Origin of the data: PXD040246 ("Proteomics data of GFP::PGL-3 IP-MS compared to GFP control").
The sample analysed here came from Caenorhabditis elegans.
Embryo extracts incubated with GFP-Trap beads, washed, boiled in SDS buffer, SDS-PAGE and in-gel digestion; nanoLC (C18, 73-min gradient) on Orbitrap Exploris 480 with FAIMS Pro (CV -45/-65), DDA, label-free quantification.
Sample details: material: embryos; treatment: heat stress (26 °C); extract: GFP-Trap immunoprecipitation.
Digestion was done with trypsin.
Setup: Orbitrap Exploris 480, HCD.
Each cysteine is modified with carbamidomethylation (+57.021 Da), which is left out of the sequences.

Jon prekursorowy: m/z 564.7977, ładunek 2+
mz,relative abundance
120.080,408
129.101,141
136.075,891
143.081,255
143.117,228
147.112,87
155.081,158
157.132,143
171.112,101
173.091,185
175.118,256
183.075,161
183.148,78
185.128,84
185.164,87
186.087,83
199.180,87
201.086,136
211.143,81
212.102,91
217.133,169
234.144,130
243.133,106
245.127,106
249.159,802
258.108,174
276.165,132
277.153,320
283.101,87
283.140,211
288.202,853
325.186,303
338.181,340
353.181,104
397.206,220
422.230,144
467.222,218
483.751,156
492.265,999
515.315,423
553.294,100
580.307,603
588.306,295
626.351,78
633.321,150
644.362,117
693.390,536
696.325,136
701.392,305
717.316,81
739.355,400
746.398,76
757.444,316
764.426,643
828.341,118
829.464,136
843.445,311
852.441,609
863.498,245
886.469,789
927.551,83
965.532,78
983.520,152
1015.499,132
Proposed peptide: YLLGEGVYSK
Match probability: 85%
Alternatives: YIIGEGVYSK, probability 10%
Mass alone cannot separate the I and L versions.
Formula: C53H81N11O16
Calculated mass: 1127.5863 Da
Explained intensity: 24%
Cleavages seen: 8 of 9
Measured neutral mass: 1127.581 Da
Peak labels (top candidate): 129.101 is y1-18; 136.075 is immonium Y; 147.112 is y1; 234.144 is y2; 249.159 is a2; 277.153 is b2; 397.206 is y3; 553.294 is y5; 633.321 is b6; 739.355 is y7; 852.441 is y8; 965.532 is y9